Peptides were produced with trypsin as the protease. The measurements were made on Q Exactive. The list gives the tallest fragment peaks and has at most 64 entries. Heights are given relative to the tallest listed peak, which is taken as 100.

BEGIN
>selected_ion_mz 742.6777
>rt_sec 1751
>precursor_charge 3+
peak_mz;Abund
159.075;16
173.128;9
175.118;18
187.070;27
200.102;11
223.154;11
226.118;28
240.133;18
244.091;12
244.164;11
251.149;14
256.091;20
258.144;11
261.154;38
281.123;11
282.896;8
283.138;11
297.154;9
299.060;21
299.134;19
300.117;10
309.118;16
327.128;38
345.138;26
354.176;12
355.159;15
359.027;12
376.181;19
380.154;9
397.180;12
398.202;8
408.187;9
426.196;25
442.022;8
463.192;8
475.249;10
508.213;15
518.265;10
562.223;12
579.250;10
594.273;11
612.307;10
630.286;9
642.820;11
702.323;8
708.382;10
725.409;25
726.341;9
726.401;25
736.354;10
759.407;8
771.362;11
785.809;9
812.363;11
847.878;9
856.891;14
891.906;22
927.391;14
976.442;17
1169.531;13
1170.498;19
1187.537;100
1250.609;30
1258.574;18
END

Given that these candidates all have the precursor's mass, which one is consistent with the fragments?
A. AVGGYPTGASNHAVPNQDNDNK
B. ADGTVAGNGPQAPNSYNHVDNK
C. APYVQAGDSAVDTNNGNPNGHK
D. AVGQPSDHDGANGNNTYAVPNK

Choice B (ADGTVAGNGPQAPNSYNHVDNK).

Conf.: firm, 99%
Ion assignments: y2 (261.154); y3 (376.181); y4 (475.249); y5 (612.307); y8 (976.442); y10 (1187.537); y10^2+ (594.273); y11 (1258.574); y17^2+ (891.906); b2 (187.070); b3 (244.091); b4 (345.138); y10-H2O (1169.531); y16-NH3^2+ (847.878); b4-H2O (327.128); b5-H2O (426.196); a2 (159.075); internal QA (200.102); internal PQ (226.118); internal GTV-H2O (240.133); internal GTV (258.144); internal PNS-H2O (281.123); internal GPQ (283.138); internal PQA (297.154); internal PNS (299.134); internal GPQA (354.176); internal NGPQ (397.180)